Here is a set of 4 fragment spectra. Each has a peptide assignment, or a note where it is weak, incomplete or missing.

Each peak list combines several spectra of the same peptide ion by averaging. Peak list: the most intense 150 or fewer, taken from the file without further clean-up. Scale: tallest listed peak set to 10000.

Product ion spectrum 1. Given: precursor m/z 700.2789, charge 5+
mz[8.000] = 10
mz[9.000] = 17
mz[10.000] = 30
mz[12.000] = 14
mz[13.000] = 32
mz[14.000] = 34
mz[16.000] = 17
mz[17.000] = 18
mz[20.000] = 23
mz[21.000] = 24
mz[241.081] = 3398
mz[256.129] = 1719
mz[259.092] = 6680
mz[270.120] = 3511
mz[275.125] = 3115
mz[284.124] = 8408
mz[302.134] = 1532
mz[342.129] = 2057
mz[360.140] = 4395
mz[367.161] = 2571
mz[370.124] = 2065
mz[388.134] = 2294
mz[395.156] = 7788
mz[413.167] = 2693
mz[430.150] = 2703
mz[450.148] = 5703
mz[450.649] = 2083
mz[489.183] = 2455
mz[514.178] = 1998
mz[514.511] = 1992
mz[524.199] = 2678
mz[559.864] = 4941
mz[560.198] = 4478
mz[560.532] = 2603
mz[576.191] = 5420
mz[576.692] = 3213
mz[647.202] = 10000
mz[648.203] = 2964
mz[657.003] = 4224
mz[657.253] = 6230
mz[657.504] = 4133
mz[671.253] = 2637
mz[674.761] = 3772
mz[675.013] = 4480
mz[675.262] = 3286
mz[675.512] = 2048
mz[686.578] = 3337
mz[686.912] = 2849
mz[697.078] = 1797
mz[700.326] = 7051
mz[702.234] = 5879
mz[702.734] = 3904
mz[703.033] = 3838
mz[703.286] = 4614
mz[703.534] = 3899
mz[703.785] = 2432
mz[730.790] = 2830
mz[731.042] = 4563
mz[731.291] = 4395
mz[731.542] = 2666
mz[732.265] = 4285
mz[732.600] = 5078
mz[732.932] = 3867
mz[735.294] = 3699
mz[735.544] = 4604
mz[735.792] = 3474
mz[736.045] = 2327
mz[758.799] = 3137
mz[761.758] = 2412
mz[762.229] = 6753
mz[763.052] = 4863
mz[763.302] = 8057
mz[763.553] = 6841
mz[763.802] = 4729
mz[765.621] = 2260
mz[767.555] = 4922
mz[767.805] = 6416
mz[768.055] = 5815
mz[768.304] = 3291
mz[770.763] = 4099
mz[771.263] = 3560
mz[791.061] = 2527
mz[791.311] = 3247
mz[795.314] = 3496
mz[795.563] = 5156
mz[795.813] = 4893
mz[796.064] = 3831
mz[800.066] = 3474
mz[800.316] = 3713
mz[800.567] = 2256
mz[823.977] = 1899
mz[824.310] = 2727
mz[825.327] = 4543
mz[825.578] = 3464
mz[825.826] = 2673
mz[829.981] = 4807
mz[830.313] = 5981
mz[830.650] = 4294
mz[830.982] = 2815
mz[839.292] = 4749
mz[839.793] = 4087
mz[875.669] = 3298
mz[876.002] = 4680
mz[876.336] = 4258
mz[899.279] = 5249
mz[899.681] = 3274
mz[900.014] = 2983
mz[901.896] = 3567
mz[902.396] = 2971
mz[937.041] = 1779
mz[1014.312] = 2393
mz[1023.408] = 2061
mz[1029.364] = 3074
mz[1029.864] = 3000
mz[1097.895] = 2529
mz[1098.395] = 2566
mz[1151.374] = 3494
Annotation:
270.120	y3 +GGH
430.150	y4 +C[Carbamidomethyl]
647.202	y6 +GC[Carbamidomethyl]
762.229	y7 +D
450.148	y8 2+ +H
1014.312	y9 +D
1151.374	y10 +H
576.191	y10 2+
702.234	y12 2+ +HD
770.763	y13 2+ +H
514.178	y13 3+
839.292	y14 2+ +H
559.864	y14 3+
1029.364	y18 2+
686.578	y18 3+
1097.895	y19 2+ +H
732.265	y19 3+
829.981	y22 3+ +GHV
875.669	y23 3+ +H
937.041	y25 3+ +LA
302.134	b3 +EAT
1023.408	b27 3+
761.758	y13-H2O 2+
284.124	b3-H2O
413.167	b4-H2O
671.253	b6-H2O
901.896	b17-H2O 2+
342.129	internal TEE-H2O
360.140	internal TEE
370.124	internal EEE-H2O
388.134	internal EEE
489.183	internal TEEE
450.649	y8 2+ isotope
514.511	y13 3+ isotope
560.198	y14 3+ isotope
560.532	y14 3+ 2nd isotope
576.692	y10 2+ isotope
648.203	y6 isotope
686.912	y18 3+ isotope
702.734	y12 2+ isotope
732.600	y19 3+ isotope
732.932	y19 3+ 2nd isotope
771.263	y13 2+ isotope
830.313	y22 3+ isotope
830.650	y22 3+ 2nd isotope
830.982	y22 3+ 3rd isotope
839.793	y14 2+ isotope
876.002	y23 3+ isotope
876.336	y23 3+ 2nd isotope
902.396	b17-H2O 2+ isotope
1029.864	y18 2+ isotope
1098.395	y19 2+ isotope
Putative IDs:
1) EATEEELAHGHVHGAHDHHHDHDHDGC[Carbamidomethyl]C[Carbamidomethyl]GGH [confident, 99%]

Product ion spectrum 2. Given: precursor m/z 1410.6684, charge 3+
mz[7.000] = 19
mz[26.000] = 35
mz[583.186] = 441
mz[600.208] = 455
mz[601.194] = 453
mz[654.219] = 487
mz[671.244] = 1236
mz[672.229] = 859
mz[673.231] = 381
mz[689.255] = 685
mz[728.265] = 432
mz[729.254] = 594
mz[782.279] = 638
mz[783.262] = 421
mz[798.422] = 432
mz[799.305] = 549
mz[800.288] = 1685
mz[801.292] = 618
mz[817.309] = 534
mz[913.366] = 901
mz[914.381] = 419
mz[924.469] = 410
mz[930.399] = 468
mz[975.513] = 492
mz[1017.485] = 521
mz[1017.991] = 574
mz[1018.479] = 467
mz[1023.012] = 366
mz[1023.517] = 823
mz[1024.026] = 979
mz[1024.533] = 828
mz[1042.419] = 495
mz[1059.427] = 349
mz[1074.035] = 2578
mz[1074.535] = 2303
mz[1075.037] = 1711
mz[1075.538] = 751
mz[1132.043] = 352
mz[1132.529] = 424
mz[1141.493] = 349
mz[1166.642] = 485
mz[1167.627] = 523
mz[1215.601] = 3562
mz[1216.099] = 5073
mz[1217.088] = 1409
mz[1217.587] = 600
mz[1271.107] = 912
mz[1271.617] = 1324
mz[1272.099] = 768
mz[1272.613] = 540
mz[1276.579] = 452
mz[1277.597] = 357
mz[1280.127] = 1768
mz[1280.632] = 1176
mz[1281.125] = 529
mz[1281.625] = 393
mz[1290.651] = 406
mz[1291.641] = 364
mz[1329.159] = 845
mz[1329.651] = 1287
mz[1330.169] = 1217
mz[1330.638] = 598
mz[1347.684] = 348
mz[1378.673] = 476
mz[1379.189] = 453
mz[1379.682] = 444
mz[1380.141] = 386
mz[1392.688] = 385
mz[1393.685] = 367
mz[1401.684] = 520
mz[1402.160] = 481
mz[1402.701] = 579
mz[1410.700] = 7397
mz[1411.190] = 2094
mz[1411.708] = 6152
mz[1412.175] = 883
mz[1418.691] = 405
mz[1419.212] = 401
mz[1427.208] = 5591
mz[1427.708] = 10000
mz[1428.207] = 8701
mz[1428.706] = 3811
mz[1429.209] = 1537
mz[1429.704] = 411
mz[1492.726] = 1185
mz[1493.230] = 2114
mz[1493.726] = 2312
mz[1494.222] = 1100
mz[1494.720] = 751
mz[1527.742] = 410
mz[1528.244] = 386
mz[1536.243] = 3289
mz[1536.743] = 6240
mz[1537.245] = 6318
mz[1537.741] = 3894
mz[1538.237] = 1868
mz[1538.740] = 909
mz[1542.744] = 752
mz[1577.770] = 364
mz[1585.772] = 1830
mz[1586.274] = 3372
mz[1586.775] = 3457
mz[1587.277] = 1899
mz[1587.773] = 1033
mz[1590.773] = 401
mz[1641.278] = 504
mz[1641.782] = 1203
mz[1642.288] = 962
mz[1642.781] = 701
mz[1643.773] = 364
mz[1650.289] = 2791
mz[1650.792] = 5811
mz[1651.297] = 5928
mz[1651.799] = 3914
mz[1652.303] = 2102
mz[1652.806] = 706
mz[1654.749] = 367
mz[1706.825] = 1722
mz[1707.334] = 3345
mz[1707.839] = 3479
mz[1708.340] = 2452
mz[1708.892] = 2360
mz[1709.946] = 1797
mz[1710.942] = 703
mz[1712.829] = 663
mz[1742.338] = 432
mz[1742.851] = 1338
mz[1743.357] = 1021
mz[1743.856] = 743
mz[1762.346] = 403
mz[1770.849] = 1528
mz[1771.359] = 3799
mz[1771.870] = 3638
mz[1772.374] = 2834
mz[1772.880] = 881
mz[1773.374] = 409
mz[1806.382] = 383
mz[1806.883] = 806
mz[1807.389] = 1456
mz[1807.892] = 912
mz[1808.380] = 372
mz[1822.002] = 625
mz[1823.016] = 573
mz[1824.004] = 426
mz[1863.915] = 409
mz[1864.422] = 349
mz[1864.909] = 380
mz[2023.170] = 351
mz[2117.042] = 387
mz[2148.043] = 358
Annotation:
975.513	y8
1290.651	y10 +WE
1590.773	y13 +SGR
924.469	y15 2+ +QE
1017.485	y16 2+ +W
1074.035	y17 2+ +L
1215.601	y20 2+ +PAD
1329.159	y22 2+ +VQ
1378.673	y23 2+ +V
1427.208	y24 2+ +P
1492.726	y25 2+ +M
1536.243	y26 2+ +S
1585.772	y27 2+ +V
1650.289	y28 2+ +E
1706.825	y29 2+ +I
1742.338	y30 2+ +A
1770.849	y31 2+ +G
1806.382	y32 2+ +A
1863.915	y33 2+ +N[Deamidated]
1271.107	y21-NH3 2+
1418.691	y24-NH3 2+
1527.742	y26-NH3 2+
1641.278	y28-H2O 2+
1641.782	y28-NH3 2+
1762.346	y31-NH3 2+
601.194	b5-H2O
672.229	b6-H2O
729.254	b7-H2O
800.288	b8-H2O
913.366	b9-H2O
914.381	b9-NH3
1042.419	b10-H2O
1141.493	b11-H2O
1654.749	b16-H2O
673.231	b6-H2O isotope
801.292	b8-H2O isotope
1017.991	y16 2+ isotope
1018.479	y16 2+ 2nd isotope
1074.535	y17 2+ isotope
1075.037	y17 2+ 2nd isotope
1075.538	y17 2+ 3rd isotope
1216.099	y20 2+ isotope
1271.617	y21-NH3 2+ isotope
1272.099	y21-NH3 2+ 2nd isotope
1272.613	y21-NH3 2+ 3rd isotope
1291.641	y10 isotope
1329.651	y22 2+ isotope
1330.169	y22 2+ 2nd isotope
1379.189	y23 2+ isotope
1379.682	y23 2+ 2nd isotope
1419.212	y24-NH3 2+ isotope
1427.708	y24 2+ isotope
1428.207	y24 2+ 2nd isotope
1428.706	y24 2+ 3rd isotope
1493.230	y25 2+ isotope
1493.726	y25 2+ 2nd isotope
1494.222	y25 2+ 3rd isotope
1528.244	y26-NH3 2+ isotope
1536.743	y26 2+ isotope
1537.245	y26 2+ 2nd isotope
1537.741	y26 2+ 3rd isotope
1586.274	y27 2+ isotope
1586.775	y27 2+ 2nd isotope
1587.277	y27 2+ 3rd isotope
1642.288	y28-NH3 2+ isotope
1642.781	y28-NH3 2+ 2nd isotope
1650.792	y28 2+ isotope
1651.297	y28 2+ 2nd isotope
1651.799	y28 2+ 3rd isotope
1707.334	y29 2+ isotope
1707.839	y29 2+ 2nd isotope
1708.340	y29 2+ 3rd isotope
1742.851	y30 2+ isotope
1743.357	y30 2+ 2nd isotope
1743.856	y30 2+ 3rd isotope
1771.359	y31 2+ isotope
1771.870	y31 2+ 2nd isotope
1772.374	y31 2+ 3rd isotope
1806.883	y32 2+ isotope
1807.389	y32 2+ 2nd isotope
1807.892	y32 2+ 3rd isotope
1864.422	y33 2+ isotope
1864.909	y33 2+ 2nd isotope
Putative IDs:
1) EEMNN[Deamidated]AGAIEVSMPVVQPADLWQESGRWEQYGPELLR [leaning, 70%]
2) EEMN[Deamidated]NAGAIEVSMPVVQPADLWQESGRWEQYGPELLR [doubtful, 25%]
Localization is not certain.

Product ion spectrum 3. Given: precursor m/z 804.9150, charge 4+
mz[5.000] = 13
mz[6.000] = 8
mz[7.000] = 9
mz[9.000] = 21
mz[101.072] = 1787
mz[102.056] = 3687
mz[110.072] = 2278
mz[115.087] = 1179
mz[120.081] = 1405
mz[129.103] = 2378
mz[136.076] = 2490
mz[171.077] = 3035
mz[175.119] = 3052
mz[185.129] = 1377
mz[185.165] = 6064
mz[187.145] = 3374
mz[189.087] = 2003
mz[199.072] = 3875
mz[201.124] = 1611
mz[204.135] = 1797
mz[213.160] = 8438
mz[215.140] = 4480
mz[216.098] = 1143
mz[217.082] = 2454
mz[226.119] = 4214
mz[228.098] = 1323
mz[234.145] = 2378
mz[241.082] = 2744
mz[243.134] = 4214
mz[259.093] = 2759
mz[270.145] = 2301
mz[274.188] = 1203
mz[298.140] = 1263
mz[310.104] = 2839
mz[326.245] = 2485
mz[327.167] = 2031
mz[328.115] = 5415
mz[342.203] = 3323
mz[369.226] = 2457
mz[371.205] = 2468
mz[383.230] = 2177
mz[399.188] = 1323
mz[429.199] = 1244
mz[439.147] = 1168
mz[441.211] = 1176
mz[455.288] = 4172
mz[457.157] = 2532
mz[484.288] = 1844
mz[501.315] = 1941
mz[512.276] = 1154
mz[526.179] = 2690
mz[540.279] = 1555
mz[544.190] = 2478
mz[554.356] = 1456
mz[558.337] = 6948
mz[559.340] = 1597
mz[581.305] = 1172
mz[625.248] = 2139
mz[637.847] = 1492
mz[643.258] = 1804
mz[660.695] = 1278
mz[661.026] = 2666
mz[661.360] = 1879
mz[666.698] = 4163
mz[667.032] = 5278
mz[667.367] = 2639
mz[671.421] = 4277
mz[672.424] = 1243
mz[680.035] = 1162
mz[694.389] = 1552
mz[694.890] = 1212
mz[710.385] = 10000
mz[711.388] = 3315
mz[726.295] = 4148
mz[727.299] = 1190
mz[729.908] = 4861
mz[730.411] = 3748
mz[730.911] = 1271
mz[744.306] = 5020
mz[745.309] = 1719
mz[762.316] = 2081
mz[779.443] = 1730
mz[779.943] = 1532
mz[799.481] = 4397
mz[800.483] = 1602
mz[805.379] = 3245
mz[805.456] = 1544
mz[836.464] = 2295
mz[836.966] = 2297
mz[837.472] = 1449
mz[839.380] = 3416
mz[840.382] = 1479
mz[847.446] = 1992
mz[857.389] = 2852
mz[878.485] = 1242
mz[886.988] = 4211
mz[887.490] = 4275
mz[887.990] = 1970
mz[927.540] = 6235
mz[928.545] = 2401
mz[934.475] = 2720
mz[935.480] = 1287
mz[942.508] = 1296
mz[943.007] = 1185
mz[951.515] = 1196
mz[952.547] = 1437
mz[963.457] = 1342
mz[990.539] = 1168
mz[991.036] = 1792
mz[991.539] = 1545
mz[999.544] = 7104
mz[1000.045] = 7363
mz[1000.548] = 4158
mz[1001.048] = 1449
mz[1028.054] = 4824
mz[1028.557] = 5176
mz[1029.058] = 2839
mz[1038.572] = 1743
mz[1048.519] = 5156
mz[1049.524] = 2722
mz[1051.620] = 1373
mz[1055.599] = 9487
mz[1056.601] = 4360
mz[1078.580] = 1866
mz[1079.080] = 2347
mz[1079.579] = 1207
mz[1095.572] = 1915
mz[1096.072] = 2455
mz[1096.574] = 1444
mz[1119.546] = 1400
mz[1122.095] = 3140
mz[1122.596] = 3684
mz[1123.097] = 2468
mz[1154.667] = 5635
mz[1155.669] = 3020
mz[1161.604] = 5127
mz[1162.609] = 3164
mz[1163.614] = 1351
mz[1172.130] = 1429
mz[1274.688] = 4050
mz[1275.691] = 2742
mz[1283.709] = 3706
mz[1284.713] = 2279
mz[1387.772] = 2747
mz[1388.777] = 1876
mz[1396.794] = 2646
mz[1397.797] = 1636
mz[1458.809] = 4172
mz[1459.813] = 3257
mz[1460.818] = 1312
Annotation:
234.145	y2 +SK
371.205	y3 +H
484.288	y4 +L
710.385	y6 +PE
847.446	y7 +H
934.475	y8 +S
1048.519	y9 +N
1161.604	y10 +L
581.305	y10 2+
1274.688	y11 +L
637.847	y11 2+
1387.772	y12 +L
694.389	y12 2+
1458.809	y13 +A
729.908	y13 2+
779.443	y14 2+ +V
836.464	y15 2+ +N
886.988	y16 2+ +T
999.544	y18 2+ +PQ
666.698	y18 3+
1028.054	y19 2+ +G
1078.580	y20 2+ +T
1122.095	y21 2+ +S
217.082	b2 +ES
762.316	b7
129.103	y1-H2O
942.508	y17-NH3 2+
990.539	y18-H2O 2+
991.036	y18-NH3 2+
199.072	b2-H2O
328.115	b3-H2O
457.157	b4-H2O
544.190	b5-H2O
643.258	b6-H2O
744.306	b7-H2O
857.389	b8-H2O
102.056	a1
189.087	a2
185.129	internal AL
185.165	internal IV-CO
187.145	internal TI-CO
201.124	internal VT
213.160	internal IV
215.140	internal TI
216.098	internal TN
226.119	internal PQ
241.082	internal EE-H2O
243.134	internal EL
259.093	internal EE
327.167	internal PQT
441.211	internal PQTN
540.279	internal PQTNV
101.072	immonium Q
110.072	immonium H
667.032	y18 3+ isotope
667.367	y18 3+ 2nd isotope
694.890	y12 2+ isotope
711.388	y6 isotope
730.411	y13 2+ isotope
730.911	y13 2+ 2nd isotope
745.309	b7-H2O isotope
779.943	y14 2+ isotope
836.966	y15 2+ isotope
837.472	y15 2+ 2nd isotope
887.490	y16 2+ isotope
887.990	y16 2+ 2nd isotope
935.480	y8 isotope
943.007	y17-NH3 2+ isotope
991.539	y18-NH3 2+ isotope
1000.045	y18 2+ isotope
1000.548	y18 2+ 2nd isotope
1001.048	y18 2+ 3rd isotope
1028.557	y19 2+ isotope
1029.058	y19 2+ 2nd isotope
1049.524	y9 isotope
1079.080	y20 2+ isotope
1079.579	y20 2+ 2nd isotope
1122.596	y21 2+ isotope
1123.097	y21 2+ 2nd isotope
1162.609	y10 isotope
1163.614	y10 2nd isotope
1275.691	y11 isotope
1388.777	y12 isotope
1459.813	y13 isotope
1460.818	y13 2nd isotope
Putative IDs:
1) ESEESVTIVSTGPQTNVALLLNSHPELHSK [confident, 99%]

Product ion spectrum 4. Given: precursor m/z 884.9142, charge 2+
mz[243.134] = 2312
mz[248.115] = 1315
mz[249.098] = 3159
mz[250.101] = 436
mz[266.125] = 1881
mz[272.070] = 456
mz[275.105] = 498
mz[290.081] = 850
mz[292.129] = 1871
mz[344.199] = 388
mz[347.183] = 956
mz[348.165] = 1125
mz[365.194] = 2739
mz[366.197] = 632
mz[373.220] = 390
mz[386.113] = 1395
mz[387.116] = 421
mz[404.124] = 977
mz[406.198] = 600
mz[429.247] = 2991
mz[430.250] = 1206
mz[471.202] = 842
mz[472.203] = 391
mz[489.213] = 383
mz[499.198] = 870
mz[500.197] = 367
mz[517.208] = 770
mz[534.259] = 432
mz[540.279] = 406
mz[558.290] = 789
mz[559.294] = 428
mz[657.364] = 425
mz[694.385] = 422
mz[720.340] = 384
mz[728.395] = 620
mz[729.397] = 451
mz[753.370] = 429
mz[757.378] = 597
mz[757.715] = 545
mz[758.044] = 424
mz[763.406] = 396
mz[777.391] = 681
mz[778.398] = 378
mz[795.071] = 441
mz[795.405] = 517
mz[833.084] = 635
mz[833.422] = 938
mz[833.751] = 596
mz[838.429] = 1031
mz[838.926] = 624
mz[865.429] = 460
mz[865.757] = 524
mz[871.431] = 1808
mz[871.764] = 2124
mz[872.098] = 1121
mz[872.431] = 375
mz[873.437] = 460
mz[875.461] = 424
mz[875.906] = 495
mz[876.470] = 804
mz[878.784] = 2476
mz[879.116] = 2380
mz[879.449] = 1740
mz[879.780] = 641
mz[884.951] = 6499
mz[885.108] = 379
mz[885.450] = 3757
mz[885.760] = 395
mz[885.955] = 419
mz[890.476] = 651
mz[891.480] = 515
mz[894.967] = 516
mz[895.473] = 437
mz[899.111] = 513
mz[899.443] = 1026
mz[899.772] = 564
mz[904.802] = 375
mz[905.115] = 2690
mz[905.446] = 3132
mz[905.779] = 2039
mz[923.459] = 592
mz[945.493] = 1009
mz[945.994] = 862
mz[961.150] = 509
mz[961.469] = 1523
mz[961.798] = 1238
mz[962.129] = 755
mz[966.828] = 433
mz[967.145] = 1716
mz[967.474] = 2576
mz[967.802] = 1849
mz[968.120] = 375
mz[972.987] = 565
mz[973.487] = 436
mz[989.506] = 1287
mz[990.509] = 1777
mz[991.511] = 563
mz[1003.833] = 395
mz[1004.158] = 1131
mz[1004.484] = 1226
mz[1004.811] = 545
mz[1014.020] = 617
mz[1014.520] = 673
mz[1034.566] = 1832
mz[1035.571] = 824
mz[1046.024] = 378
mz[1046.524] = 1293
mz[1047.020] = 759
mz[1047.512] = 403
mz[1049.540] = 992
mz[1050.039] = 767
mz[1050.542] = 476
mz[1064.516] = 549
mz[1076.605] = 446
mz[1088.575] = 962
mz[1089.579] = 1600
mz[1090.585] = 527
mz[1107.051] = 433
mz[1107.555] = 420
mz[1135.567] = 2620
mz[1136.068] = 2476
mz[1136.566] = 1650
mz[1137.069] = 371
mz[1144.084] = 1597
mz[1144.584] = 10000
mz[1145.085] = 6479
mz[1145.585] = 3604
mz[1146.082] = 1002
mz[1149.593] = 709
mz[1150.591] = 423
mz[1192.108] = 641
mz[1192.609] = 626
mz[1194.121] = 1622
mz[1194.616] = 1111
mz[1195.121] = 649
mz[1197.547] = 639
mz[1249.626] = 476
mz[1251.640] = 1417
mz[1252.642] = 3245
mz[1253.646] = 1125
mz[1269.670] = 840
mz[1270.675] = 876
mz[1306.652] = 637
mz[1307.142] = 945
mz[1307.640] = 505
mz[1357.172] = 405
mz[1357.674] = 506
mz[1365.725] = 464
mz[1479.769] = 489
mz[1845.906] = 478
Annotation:
429.247	y4
558.290	y5 +E
657.364	y6 +V
728.395	y7 +A
875.461	y8 +F
990.509	y9 +N[Deamidated]
1089.579	y10 +V
1252.642	y11 +Y
1365.725	y12 +I
1479.769	y13 +N
290.081	b2 +EC[Carbamidomethyl]
404.124	b3 +N
517.208	b4 +I
540.279	y5-H2O
272.070	b2-H2O
386.113	b3-H2O
499.198	b4-H2O
489.213	a4
875.906	parent-H2O 2+
387.116	b3-H2O isotope
430.250	y4 isotope
500.197	b4-H2O isotope
559.294	y5 isotope
729.397	y7 isotope
991.511	y9 isotope
1090.585	y10 isotope
1253.646	y11 isotope
Putative IDs:
1) EC[Carbamidomethyl]NIYVN[Deamidated]FAVEPGQK [confident, 99%]

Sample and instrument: Species: Escherichia coli. Fragmentation method: HCD.